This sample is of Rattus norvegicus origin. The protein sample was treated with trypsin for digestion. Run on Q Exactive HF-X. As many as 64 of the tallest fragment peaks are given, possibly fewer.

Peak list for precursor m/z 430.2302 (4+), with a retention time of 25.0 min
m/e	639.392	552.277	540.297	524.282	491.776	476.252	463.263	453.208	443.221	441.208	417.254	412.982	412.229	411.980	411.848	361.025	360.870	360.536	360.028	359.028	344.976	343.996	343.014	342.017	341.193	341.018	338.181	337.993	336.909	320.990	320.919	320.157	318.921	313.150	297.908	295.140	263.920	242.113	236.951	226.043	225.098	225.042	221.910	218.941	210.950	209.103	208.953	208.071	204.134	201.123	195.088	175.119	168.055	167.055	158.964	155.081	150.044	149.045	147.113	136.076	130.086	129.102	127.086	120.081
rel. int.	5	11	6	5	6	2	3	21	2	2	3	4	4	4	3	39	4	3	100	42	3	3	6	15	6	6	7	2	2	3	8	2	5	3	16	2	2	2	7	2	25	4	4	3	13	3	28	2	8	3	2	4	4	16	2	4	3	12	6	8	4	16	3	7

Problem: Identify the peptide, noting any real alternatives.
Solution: SHIDVSPGSAQVKAHGK (confidence 0.99)

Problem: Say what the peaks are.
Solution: 225.098 = b2, 453.208 = b4, 129.102 = y1-H2O, 552.277 = b5, 204.134 = y2, 338.181 = b3, 540.297 = y11^2, 491.776 = y10^2, 341.193 = y3, 147.113 = y1, 639.392 = y6, 524.282 = a5, 360.870 = y11^3 M+1, 412.229 = y4, 130.086 = y1-NH3, 360.536 = y11^3, 463.263 = y9^2, 313.150 = int. PGSA, 242.113 = int. SPG, 320.157 = b6^2, 441.208 = int. PGSAQ